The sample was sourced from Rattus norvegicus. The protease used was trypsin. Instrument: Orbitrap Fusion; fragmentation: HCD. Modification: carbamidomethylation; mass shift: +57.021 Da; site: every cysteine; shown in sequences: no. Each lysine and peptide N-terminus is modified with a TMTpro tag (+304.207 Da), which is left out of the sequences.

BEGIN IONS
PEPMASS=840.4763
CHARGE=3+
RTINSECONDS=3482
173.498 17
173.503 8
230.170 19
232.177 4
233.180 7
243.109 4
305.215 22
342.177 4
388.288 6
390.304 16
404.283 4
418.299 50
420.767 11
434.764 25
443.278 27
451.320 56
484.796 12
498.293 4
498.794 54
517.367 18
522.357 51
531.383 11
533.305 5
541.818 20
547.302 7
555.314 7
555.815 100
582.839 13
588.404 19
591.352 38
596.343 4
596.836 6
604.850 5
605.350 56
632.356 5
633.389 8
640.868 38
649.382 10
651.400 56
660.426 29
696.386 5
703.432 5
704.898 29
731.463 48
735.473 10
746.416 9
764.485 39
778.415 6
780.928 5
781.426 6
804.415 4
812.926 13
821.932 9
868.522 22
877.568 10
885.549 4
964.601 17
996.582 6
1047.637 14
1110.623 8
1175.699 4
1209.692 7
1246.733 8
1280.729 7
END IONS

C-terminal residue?
K = lysine.

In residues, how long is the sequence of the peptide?
The peptide has 17 residues.

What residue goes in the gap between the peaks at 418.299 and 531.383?
Spacing 113.084 -> leucine or isoleucine (L/I), residue mass 113.084.

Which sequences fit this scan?
ILEAHQNVAQM(ox)SLIEAK (almost certain, 99%)

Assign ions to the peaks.
555.815 is b7++, 651.400 is y3, 451.320 is y1, 605.350 is b8++, 498.794 is b6++, 522.357 is y2, 418.299 is b1, 731.463 is b4, 764.485 is y4, 640.868 is b9++, 660.426 is b3, 704.898 is b10++, 434.764 is b5++, 868.522 is b5, 305.215 is whole tag, 964.601 is y6, 390.304 is a1, 1047.637 is y7-CH4SO, 812.926 is b12-H2O++, 531.383 is b2, 877.568 is y5, 821.932 is b12++, 1110.623 is b7, 1246.733 is y9-CH4SO, 633.389 is y3-H2O, 547.302 is b7-NH3++, 1209.692 is b8, 1280.729 is b9, 596.836 is b8-NH3++, 778.415 is b11++, 996.582 is b6, 696.386 is b10-NH3++, 632.356 is b9-NH3++, 1175.699 is y8-CH4SO, 596.343 is b8-H2O++, 243.109 is int. QN, 342.177 is int. QNV